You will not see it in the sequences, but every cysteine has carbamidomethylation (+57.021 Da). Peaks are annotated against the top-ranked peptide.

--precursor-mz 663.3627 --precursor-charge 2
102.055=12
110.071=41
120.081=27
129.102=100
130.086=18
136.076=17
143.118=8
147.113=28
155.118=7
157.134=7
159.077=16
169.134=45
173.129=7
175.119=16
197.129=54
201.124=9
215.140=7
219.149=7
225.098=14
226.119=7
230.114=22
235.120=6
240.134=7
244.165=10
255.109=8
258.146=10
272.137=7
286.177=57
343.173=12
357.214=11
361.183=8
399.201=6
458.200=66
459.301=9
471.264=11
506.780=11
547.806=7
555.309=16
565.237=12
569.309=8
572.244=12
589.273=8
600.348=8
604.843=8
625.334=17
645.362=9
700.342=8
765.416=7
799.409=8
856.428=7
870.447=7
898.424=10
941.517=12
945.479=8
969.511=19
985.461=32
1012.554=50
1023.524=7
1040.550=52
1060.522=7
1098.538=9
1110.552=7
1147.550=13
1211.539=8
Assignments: 255.109 = b2-NH3, 272.137 = b2, 286.177 = y3, 343.173 = b3, 357.214 = y4, 458.200 = b4, 569.309 = b11^2, 572.244 = b5, 700.342 = b6, 799.409 = b7, 856.428 = b8, 941.517 = a9, 969.511 = b9, 1012.554 = a10, 1023.524 = b10-NH3, 1040.550 = b10
Shortlist:
1. DRAN(deam)NKVGLAPVA | 95%
2. DRANN(deam)KVGLAPVA | 5%
PTMs: deamidation on N4
Elemental formula: C56H96N18O19
Calculated mass: 1324.7099 Da
Matched intensity: 32%
Cleavages seen: 10 of 12
Observed mass: 1324.711 Da

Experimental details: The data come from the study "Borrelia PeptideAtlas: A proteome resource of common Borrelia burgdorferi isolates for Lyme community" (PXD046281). The sample material stems from Borreliella burgdorferi.